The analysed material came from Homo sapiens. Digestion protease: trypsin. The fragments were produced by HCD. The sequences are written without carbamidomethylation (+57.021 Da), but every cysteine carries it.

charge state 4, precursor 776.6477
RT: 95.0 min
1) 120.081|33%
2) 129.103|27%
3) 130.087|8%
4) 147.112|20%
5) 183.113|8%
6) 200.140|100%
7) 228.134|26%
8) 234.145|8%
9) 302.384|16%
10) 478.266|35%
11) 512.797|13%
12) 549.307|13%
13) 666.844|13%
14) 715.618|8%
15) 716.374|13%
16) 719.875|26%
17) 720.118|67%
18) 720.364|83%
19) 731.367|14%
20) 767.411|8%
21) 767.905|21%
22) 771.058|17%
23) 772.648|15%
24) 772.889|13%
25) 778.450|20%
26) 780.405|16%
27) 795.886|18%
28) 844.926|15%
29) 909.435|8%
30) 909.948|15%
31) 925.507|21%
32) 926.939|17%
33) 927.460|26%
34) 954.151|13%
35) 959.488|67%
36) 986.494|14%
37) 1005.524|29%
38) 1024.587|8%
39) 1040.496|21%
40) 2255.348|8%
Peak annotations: 147.112 -> y1 +K, 234.145 -> y2 +S, 478.266 -> y4 +PF, 549.307 -> y5 +A, 778.450 -> y7 +TK, 925.507 -> y8 +F, 1024.587 -> y9 +V, 512.797 -> y9(2+), 772.889 -> y13(2+), 986.494 -> y17(2+), 959.488 -> y25(3+), 228.134 -> b2 +NL, 716.374 -> b13(2+), 780.405 -> b14(2+) +Q, 844.926 -> b15(2+) +E, 909.435 -> b16(2+) +E, 1040.496 -> b18(2+) +FD, 129.103 -> y1-18, 130.087 -> y1-17, 200.140 -> a2, 120.081 -> immonium F
Rank 1: NLPQHRFPAAGLEQEEFDVFTKAPFSK
ID confidence: 0.99
Mods: none
Monoisotopic mass: 3102.5563 Da
Precursor error: +1.7 ppm
Share of listed intensity explained: 54%
Cleavages seen: 13 of 26
From protein: BMP-2-inducible protein kinase (BMP2K, Q9NSY1)
Position in protein: 879-905
Species: Homo sapiens